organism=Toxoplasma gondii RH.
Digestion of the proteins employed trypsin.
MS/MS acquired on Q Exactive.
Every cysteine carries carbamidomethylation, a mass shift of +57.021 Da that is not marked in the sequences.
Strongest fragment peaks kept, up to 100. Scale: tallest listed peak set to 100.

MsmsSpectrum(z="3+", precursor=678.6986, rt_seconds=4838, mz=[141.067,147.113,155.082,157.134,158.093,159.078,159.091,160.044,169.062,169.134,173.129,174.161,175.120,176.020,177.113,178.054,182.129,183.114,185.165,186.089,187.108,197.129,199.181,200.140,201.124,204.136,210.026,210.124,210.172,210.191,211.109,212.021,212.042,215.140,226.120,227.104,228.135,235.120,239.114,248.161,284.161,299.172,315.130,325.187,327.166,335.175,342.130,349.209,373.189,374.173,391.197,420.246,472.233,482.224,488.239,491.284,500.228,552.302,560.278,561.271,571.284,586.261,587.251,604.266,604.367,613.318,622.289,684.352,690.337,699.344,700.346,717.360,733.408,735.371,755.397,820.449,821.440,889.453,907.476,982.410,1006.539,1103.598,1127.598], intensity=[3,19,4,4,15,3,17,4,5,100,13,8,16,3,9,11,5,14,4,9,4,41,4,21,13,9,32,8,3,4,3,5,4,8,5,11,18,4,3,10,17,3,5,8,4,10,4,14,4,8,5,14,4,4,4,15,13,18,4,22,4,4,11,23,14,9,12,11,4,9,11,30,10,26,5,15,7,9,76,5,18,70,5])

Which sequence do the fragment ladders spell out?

With m/z 678.6986 and charge 3+, the precursor has a neutral mass of 2033.074 Da.

Starting from water plus a proton (19.018), the y series reads from the C-terminus:
y1 147.113: +128.095 = K
y2 248.161: +101.048 = T
y3 349.209: +101.048 = T
y4 420.246: +71.037 = A
y5 491.284: +71.038 = A
y6 604.367: +113.083 = L/I
y7 733.408: +129.041 = E
y8 820.449: +87.041 = S
y9 907.476: +87.027 = S
y10 1006.539: +99.063 = V
y11 1103.598: +97.059 = P
MH+ - last y ion: 930.48 = an unread stretch

Reading from the N-terminal end, the b series starts at a proton (1.007):
b2 228.135: +227.128 = possibly A + R, or L/I + N, or Q + V
b3 391.197: +163.062 = Y
b? 622.289: +231.092 = an unread stretch
b? 735.371: +113.082 = L/I

b 735.371 plus y 1103.598 differs from the neutral mass plus two protons by 196.12 = possibly P + V

That gives <gap 227.128>Y<gap 231.092>L<gap 196.12>PVSSELAATTK; these steps do not settle the rest. L stands for leucine or isoleucine, which have the same mass.

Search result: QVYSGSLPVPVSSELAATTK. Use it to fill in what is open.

- QV: calculated 227.127, observed 227.128
- SGS: calculated 231.086, observed 231.092
- PV: calculated 196.121, observed 196.12
Peptide mass: 2033.068 Da (calculated).

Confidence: 0.99
Matched peaks: 147.113 (y1) | 169.134 (internal PV-CO) | 173.129 (internal SL-CO) | 183.114 (internal SL-H2O) | 187.108 (internal VS) | 197.129 (internal PV) | 200.140 (a2) | 201.124 (internal SL) | 210.124 (b2-H2O) | 211.109 (b2-NH3) | 228.135 (b2) | 248.161 (y2) | 284.161 (internal PVS) | 349.209 (y3) | 373.189 (b3-H2O) | 374.173 (b3-NH3) | 391.197 (b3) | 420.246 (y4) | 491.284 (y5) | 552.302 (y11^2) | 604.367 (y6) | 613.318 (internal PVSSEL) | 622.289 (b6) | 717.360 (b7-H2O) | 733.408 (y7) | 735.371 (b7) | 820.449 (y8) | 907.476 (y9) | 1006.539 (y10) | 1103.598 (y11)